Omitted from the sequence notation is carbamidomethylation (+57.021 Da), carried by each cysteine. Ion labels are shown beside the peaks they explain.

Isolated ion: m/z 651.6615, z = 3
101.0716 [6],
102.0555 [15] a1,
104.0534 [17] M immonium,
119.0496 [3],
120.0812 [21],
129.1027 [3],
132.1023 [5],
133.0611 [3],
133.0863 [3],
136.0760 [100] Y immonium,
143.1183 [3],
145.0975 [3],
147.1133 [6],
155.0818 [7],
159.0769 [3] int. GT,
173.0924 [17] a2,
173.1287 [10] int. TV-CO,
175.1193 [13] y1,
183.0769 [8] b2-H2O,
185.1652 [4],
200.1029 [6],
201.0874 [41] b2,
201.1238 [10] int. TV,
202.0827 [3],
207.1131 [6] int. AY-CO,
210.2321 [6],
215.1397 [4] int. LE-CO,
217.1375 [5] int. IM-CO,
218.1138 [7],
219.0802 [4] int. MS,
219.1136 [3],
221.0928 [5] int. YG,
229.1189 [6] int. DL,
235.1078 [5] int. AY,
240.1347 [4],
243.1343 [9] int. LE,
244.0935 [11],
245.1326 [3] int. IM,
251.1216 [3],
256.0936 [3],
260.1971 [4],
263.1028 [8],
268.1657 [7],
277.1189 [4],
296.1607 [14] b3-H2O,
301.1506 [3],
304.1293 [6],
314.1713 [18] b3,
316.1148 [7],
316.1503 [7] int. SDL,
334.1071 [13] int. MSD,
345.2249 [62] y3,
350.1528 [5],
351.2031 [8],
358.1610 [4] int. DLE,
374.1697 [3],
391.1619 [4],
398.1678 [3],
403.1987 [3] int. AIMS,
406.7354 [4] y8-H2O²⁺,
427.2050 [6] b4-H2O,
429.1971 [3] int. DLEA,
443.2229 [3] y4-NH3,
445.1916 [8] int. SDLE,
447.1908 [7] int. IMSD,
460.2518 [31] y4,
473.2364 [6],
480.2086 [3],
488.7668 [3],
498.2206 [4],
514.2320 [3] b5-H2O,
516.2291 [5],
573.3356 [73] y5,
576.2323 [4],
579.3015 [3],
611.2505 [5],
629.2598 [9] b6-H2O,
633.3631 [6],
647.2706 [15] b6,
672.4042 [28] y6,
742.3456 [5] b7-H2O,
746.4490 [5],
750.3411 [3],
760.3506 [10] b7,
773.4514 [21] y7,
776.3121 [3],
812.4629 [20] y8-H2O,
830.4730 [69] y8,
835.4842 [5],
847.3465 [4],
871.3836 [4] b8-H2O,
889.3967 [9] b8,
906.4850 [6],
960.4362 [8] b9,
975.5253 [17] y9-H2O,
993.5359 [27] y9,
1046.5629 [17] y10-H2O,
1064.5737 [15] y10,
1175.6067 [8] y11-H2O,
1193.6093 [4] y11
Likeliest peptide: EAIMSDLEAYGTVIDGLR
How sure: 0.99
PTMs: none | Formula: C84H137N21O30S | Calculated mass: 1951.9561 Da | Precursor error: +3.4 ppm | Share of listed intensity explained: 78% | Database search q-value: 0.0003 | Peptide ends: one end was not made by the enzyme | Residues whose order the peaks leave open: E1-A2, M4-D6, G16-L17

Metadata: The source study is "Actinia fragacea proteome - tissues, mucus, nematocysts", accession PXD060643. The specimen is from Actinia fragacea. Proteome survey of the sea anemone Actinia fragacea, comparing the venomous nematocyst extract with four tissues (acrorhagi, tentacles, mesenteric filaments, column) and mucus secretion. Nematocysts were isolated from pooled tentacles of specimen batches, and tissues and mucus were dissected from three specimens, to catalogue toxins, antimicrobial peptides and other bioactive proteins. Experimental condition: extract: SDT buffer protein extract, trypsin digest. Proteolysis was carried out with trypsin. Instrument: Q Exactive HF; fragmentation: HCD.